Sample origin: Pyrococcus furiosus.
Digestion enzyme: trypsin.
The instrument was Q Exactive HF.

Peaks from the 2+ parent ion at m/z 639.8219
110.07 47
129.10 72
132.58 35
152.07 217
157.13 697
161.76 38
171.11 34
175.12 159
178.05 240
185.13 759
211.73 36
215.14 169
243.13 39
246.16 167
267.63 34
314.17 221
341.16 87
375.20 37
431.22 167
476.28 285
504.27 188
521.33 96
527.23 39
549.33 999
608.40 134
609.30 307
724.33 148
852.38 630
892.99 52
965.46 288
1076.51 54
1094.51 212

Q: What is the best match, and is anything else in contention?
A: ALELGADYAEAR
Estimated probability: 0.99

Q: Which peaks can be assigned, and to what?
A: 185.13 (b2+), 157.13 (a2+), 852.38 (y8+), 609.30 (y5+), 965.46 (y9+), 314.17 (b3+), 1094.51 (y10+), 215.14 (int(LE-CO)), 246.16 (y2+), 175.12 (y1+), 724.33 (y6+), 1076.51 (y10-H2O+), 243.13 (int(LE)), 375.20 (y3+), 171.11 (int(LG))